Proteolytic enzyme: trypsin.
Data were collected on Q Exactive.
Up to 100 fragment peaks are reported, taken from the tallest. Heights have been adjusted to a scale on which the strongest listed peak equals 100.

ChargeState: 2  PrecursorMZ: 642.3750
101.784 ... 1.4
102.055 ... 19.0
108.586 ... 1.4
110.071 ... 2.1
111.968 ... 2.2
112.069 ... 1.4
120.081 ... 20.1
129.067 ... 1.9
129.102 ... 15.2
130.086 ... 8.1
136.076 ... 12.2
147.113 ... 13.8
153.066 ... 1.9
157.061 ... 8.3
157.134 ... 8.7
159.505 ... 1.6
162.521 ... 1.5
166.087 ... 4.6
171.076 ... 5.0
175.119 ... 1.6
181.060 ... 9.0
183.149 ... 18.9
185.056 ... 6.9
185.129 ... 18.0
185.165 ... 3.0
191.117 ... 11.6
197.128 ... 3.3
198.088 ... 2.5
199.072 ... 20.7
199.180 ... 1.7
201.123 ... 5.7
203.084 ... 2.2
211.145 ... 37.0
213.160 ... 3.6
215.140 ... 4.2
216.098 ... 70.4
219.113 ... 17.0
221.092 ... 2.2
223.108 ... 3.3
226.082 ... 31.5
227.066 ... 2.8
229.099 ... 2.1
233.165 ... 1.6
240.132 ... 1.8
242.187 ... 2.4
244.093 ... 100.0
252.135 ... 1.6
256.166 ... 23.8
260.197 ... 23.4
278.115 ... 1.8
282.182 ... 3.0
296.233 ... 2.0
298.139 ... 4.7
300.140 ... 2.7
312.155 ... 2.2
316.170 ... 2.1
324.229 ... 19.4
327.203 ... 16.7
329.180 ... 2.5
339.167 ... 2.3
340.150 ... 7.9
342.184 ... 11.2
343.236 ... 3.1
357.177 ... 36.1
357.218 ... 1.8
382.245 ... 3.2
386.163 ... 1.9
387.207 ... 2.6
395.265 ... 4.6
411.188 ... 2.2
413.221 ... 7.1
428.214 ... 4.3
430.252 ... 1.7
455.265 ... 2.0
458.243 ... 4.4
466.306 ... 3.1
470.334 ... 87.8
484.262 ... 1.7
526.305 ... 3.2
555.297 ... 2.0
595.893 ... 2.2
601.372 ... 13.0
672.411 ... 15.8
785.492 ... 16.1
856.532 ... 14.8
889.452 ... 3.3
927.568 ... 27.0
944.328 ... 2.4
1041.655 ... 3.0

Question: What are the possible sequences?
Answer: {"NEIAALAMPIIK": "secure"}

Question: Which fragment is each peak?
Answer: 102.055 [imm E]; 129.102 [y1-H2O]; 130.086 [y1-NH3]; 147.113 [y1]; 157.134 [int. IA-CO]; 183.149 [int. PI-CO]; 185.129 [int. IA]; 203.084 [int. AM]; 211.145 [int. PI]; 216.098 [a2]; 226.082 [b2-H2O]; 227.066 [b2-NH3]; 229.099 [int. MP]; 242.187 [y2-H2O]; 244.093 [b2]; 256.166 [int. IAA]; 260.197 [y2]; 300.140 [int. AMP]; 316.170 [int. LAM]; 324.229 [int. PII]; 327.203 [int. AALA]; 329.180 [a3]; 339.167 [b3-H2O]; 340.150 [b3-NH3]; 342.184 [int. MPI]; 357.177 [b3]; 387.207 [int. ALAM]; 411.188 [b4-NH3]; 413.221 [int. LAMP]; 428.214 [b4]; 455.265 [int. MPII]; 470.334 [y4]; 601.372 [y5]; 672.411 [y6]; 785.492 [y7]; 856.532 [y8]; 927.568 [y9]